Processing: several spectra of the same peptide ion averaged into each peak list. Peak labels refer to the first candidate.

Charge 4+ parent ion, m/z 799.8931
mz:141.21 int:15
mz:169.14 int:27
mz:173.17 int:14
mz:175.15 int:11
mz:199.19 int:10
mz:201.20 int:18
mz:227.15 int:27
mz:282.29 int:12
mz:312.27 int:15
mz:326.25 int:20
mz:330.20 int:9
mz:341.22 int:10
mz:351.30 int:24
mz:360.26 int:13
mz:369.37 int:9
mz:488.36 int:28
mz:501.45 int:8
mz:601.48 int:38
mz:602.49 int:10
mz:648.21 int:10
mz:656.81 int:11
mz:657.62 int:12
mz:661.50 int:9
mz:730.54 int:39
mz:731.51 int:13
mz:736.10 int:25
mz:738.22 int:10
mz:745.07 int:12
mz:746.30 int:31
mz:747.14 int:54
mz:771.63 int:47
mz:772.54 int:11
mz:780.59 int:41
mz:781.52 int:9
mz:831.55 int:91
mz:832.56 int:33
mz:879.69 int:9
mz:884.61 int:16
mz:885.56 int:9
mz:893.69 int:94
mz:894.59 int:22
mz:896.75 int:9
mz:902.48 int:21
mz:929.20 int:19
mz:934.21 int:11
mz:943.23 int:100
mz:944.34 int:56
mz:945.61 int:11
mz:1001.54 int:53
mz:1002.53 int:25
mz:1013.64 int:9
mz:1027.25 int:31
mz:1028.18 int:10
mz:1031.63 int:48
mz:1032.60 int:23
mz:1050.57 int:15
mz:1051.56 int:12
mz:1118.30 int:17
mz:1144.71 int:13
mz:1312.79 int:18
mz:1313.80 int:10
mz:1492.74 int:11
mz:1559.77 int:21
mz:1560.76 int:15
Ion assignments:
175.15 → y1 +R
360.26 → y3 +NA
488.36 → y4 +Q
601.48 → y5 +I
730.54 → y6 +E
831.55 → y7 +T
1031.63 → y9 +SL
1144.71 → y10 +L
1312.79 → y12 +PA
902.48 → b7
1001.54 → b8 +V
501.45 → b8(2+)
745.07 → b13(2+)
1559.77 → b14 +A
780.59 → b14(2+)
893.69 → b16(2+) +PE
943.23 → b17(2+) +V
661.50 → b18(3+) +P
1027.25 → b19(2+) +A
1013.64 → y9-H2O
199.19 → b2-NH3
884.61 → b16-H2O(2+)
1118.30 → b21-H2O(2+)
602.49 → y5 iso1
731.51 → y6 iso1
832.56 → y7 iso1
1002.53 → b8 iso1
1032.60 → y9 iso1
1313.80 → y12 iso1
1560.76 → b14 iso1
Best candidate: NTDYRHDVPESSSAPEVPALSLTEIQNAR
Match confidence: secure
PTMs: none
Share of listed intensity explained: 59%
Bonds covered: 15 of 28

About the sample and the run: The sample was obtained from Zea mays. How were the ions fragmented? By HCD. Fragments were measured at unit resolution, so match them within 0.5 m/z.